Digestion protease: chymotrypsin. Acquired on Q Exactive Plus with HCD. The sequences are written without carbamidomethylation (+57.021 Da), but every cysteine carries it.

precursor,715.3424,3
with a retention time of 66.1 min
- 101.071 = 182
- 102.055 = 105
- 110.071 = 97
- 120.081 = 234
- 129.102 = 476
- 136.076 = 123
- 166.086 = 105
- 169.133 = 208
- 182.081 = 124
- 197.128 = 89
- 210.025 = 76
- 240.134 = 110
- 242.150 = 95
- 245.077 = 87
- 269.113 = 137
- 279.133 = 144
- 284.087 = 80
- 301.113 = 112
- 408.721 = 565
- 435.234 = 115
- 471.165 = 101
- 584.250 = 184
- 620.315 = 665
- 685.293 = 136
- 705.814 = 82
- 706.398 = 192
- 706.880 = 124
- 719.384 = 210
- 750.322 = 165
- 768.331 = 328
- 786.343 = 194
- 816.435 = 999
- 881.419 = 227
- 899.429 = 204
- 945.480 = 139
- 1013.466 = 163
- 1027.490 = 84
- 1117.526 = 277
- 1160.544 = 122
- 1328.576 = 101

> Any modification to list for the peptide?
No modifications to list.

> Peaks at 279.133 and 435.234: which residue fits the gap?
The residue mass of arginine (R) is 156.101, which matches the gap of 156.101.

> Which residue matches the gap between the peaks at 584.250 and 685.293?
A residue mass of 101.048, that of threonine (T), matches the observed gap of 101.043.

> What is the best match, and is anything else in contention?
SMHDLTTIQGDEPVGQRPY (confident, 99%)

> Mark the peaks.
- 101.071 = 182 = immonium Q
- 102.055 = 105 = immonium E
- 110.071 = 97 = immonium H
- 120.081 = 234 = none
- 129.102 = 476 = none
- 136.076 = 123 = immonium Y
- 166.086 = 105 = none
- 169.133 = 208 = internal PV-CO
- 182.081 = 124 = y1
- 197.128 = 89 = internal PV
- 210.025 = 76 = none
- 240.134 = 110 = none
- 242.150 = 95 = internal IQ
- 245.077 = 87 = internal DE
- 269.113 = 137 = none
- 279.133 = 144 = y2
- 284.087 = 80 = none
- 301.113 = 112 = internal QGD
- 408.721 = 565 = y7++
- 435.234 = 115 = y3
- 471.165 = 101 = b4
- 584.250 = 184 = b5
- 620.315 = 665 = y5
- 685.293 = 136 = b6
- 705.814 = 82 = none
- 706.398 = 192 = none
- 706.880 = 124 = none
- 719.384 = 210 = y6
- 750.322 = 165 = none
- 768.331 = 328 = b7-H2O
- 786.343 = 194 = b7
- 816.435 = 999 = y7
- 881.419 = 227 = b8-H2O
- 899.429 = 204 = b8
- 945.480 = 139 = y8
- 1013.466 = 163 = none
- 1027.490 = 84 = b9
- 1117.526 = 277 = y10
- 1160.544 = 122 = none
- 1328.576 = 101 = b12

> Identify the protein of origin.
Receptor expression-enhancing protein 3 (REEP3, Q6NUK4), residues 152 to 170.

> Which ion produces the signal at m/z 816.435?
m/z 816.435 corresponds to y7, i.e. the last 7 residues (PVGQRPY), charge 1+.

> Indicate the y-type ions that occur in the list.
y1, y2, y3, y5, y6, y7, y8 and y10.